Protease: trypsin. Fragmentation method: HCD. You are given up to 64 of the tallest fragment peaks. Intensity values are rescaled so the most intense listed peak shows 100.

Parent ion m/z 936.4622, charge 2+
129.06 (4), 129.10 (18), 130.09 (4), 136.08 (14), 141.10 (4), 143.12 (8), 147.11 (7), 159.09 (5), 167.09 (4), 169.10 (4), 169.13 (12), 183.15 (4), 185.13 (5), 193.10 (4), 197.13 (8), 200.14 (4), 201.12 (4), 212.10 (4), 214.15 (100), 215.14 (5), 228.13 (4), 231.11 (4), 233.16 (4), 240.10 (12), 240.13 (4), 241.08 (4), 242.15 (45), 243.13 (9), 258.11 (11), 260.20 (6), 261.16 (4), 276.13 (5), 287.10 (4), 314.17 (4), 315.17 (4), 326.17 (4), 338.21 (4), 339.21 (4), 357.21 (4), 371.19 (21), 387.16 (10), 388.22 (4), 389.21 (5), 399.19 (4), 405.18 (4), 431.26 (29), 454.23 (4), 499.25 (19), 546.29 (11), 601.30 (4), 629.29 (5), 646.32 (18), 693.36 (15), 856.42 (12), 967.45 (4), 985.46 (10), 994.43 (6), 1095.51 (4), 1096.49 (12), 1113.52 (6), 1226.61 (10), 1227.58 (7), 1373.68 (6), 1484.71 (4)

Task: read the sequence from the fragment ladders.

The precursor is at m/z 936.4622, its charge is 2+, and its neutral mass is 1870.910 Da.

The y series is read from the C-terminus and starts from water plus a proton (19.018):
y1 147.11: +128.09 = K
y2 260.20: +113.09 = L/I
y4 431.26: +171.06 = possibly G + N
y5 546.29: +115.03 = D
y6 693.36: +147.07 = F
y7 856.42: +163.06 = Y
y8 985.46: +129.04 = E
y9 1113.52: +128.06 = Q
y10 1226.61: +113.09 = L/I
y11 1373.68: +147.07 = F
End of the y ladder to MH+: 498.24 = an unassigned stretch

Here is the b series, read from the N-terminus and starting from a proton (1.007):
b1 129.06: +128.05 = A with the terminal +57.02
b2 242.15: +113.09 = L/I
b3 371.19: +129.04 = E
b4 499.25: +128.06 = Q
b5 646.32: +147.07 = F

Result: [+57.0215]-ALEQFLQEYFD{171.06}LK, incomplete where a mass is shown. Read L as L or I.

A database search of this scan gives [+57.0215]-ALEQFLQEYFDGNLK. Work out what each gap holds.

GN accounts for the 171.06 gap (calc. 171.064).
The whole peptide comes to 1870.910 Da, against 1870.910 measured.

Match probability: 0.90
Peak assignments:
  129.06 b1
  129.10 y1-H2O
  130.09 y1-NH3
  136.08 imm(Y)
  147.11 y1
  200.14 internal NL-CO
  214.15 a2
  215.14 internal LE-CO
  228.13 internal NL
  233.16 internal FL-CO
  240.10 internal EQ-H2O
  242.15 b2
  243.13 internal LE
  258.11 internal EQ
  260.20 y2
  261.16 internal FL
  276.13 internal QF
  287.10 internal DGN
  357.21 y3-NH3
  371.19 b3
  387.16 internal EQF-H2O
  389.21 internal QFL
  405.18 internal EQF
  431.26 y4
  499.25 b4
  546.29 y5
  629.29 b5-NH3
  646.32 b5
  693.36 y6
  856.42 y7
  967.45 y8-H2O
  985.46 y8
  1095.51 y9-H2O
  1096.49 y9-NH3
  1113.52 y9
  1226.61 y10
  1373.68 y11
  1484.71 y12-NH3